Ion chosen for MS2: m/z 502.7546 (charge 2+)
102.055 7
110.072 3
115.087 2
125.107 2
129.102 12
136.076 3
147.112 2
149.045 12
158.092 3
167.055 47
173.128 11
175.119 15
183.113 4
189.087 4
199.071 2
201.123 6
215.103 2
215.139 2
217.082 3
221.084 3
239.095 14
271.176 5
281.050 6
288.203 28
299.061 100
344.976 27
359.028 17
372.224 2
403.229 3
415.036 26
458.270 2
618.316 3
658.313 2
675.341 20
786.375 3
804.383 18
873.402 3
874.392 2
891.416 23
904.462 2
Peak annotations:
y2+ 288.203
y8+ 891.416
y6+ 675.341
y7+ 804.383
y1+ 175.119
a2+ 173.128
imm E 102.055
b2+ 201.123
y2-NH3+ 271.176
b2-H2O+ 183.113
y5+ 618.316
y3+ 403.229
y8-H2O+ 873.402
y7-H2O+ 786.375
y1-NH3+ 158.092
y8-NH3+ 874.392
y6-NH3+ 658.313
Candidate: LSEGNTDLR - high
Mods: none
Monoisotopic mass: 1003.4934 Da
Backbone bonds with an ion: 7 of 8
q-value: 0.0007
Taxon: Sus scrofa

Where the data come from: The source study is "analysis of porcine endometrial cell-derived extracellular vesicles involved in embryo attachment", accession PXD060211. The biological material was derived from Sus scrofa domesticus. Sample details: strain: primary endometrial cells; material: extracellular vesicles from cell culture medium; medium: DMEM without fetal bovine serum. Enzymatic digestion was performed using trypsin. The instrument used was Q Exactive.